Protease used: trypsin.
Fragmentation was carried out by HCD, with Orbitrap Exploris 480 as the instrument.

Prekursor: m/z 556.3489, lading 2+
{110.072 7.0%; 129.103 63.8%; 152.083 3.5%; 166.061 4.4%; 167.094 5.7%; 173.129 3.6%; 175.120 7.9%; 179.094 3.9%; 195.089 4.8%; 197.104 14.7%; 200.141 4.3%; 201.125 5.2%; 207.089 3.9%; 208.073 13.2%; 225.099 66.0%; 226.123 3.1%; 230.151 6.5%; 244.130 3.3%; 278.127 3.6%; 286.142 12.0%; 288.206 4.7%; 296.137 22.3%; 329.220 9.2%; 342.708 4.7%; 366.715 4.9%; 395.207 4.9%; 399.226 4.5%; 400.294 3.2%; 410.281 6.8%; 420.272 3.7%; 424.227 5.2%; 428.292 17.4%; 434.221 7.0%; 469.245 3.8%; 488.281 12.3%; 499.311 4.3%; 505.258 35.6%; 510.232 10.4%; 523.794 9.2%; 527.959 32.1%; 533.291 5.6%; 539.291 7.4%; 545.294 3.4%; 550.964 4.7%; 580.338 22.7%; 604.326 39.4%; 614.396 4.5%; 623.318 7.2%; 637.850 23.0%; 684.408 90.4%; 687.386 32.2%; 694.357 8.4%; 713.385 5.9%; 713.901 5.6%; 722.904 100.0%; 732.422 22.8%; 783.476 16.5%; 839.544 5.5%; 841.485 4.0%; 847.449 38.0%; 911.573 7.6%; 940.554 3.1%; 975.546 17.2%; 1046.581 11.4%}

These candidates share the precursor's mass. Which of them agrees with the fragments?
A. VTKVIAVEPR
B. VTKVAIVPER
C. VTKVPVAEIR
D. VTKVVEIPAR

Chosen: C (VTKVPVAEIR).

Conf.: 99%
Fragment assignments:
175.120  y1
288.206  y2
488.281  y4
684.408  y6
342.708  y6 2+
783.476  y7
911.573  y8
201.125  b2
329.220  b3
428.292  b4
410.281  b4-H2O
173.129  a2
400.294  a4
Further peaks fit a co-eluting peptide: SHAVDLAKDKVAMQR, 3+, precursor 556.97. Ions: b2 225.099, b3 296.137, b4 395.207, y3 434.221, y4 505.258, b5 510.232, y5 604.326, b6 623.318, b7 694.357, y6 732.422, y7 847.449, y8 975.546, y9 1046.581